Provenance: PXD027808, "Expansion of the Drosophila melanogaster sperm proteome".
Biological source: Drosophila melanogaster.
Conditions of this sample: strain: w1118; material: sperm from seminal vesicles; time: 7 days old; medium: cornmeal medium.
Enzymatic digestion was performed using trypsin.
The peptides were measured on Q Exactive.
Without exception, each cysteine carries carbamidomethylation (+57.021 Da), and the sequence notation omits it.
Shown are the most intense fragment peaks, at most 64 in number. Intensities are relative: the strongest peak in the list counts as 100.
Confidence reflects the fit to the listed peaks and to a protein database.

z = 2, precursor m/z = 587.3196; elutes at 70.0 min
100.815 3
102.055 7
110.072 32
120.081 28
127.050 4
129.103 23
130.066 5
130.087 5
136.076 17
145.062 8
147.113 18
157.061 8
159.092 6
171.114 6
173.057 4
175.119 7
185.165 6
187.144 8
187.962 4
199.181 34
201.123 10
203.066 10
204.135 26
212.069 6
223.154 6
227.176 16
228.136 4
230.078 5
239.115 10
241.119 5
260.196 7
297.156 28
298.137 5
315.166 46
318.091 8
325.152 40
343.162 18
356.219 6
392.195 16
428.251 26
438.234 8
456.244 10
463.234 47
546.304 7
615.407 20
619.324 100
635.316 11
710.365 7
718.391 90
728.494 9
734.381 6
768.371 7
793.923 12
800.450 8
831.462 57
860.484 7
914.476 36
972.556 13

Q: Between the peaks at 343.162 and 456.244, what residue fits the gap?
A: The distance between the peaks is 113.082, which fits the residue mass of leucine or isoleucine (L/I), 113.084.

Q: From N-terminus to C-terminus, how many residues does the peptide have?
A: The peptide is 13 residues long.

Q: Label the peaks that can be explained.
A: 129.103 y_1-H2O; 130.087 y_1-NH3; 145.062 a_2; 147.113 y_1; 171.114 int. GL; 173.057 b_2; 199.181 int. LL-CO; 204.135 y_2; 212.069 b_3-H2O; 227.176 int. LL; 228.136 int. GVA; 230.078 b_3; 315.166 a_4; 325.152 b_4-H2O; 343.162 b_4; 392.195 y_4; 428.251 a_5; 438.234 b_5-H2O; 456.244 b_5; 463.234 y_5; 619.324 y_7; 718.391 y_8

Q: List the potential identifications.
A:
1. GN[Deamidated]GLLVGVAGMGK 98%